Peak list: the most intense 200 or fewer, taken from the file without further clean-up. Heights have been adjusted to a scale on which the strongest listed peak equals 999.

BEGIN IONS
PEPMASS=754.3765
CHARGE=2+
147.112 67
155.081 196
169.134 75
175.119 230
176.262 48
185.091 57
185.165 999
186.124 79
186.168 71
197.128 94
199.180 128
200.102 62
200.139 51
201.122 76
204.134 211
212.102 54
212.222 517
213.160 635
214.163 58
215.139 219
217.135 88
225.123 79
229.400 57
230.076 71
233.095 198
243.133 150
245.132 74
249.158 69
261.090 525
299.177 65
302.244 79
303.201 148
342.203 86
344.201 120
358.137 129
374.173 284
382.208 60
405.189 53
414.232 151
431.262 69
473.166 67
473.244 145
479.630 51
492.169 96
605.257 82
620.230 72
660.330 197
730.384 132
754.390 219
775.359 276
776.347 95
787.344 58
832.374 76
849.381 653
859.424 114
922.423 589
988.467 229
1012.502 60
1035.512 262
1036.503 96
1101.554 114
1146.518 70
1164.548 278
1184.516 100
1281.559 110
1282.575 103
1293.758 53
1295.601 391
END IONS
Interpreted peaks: 147.112 y1, 185.165 a2, 186.124 y2-H2O, 186.168 a2 13C, 204.134 y2, 213.160 b2, 214.163 b2 13C, 215.139 int. EL-CO, 217.135 int. IM-CO, 225.123 int. EL-H2O, 230.076 int. DN, 233.095 int. ME-CO, 243.133 int. EL, 245.132 int. IM, 261.090 int. ME, 303.201 y3, 344.201 b3, 358.137 int. NDQ, 374.173 int. IME, 414.232 y4-NH3, 431.262 y4, 473.244 b4, 492.169 int. FDND, 660.330 y6, 775.359 y7, 922.423 y8, 1035.512 y9, 1164.548 y10, 1295.601 y11
Sequence: VIMELFDNDQVGK, confident, 99%
Modifications: none | Intensity explained: 59% | Bond coverage: 10 of 12 | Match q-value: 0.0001 | Measured neutral mass: 1506.738 Da | Residues the ladder does not order: V1-I2, N8-D9

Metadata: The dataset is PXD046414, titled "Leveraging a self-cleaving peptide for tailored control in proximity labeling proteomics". Derived from Homo sapiens. Sample conditions: material: cells; extract: streptavidin pull-down of biotinylated proteins. The protein sample was treated with trypsin for digestion. The mass spectrometer used for acquisition was Q Exactive HF. The software merged each recognised isotope cluster into one peak at charge 1.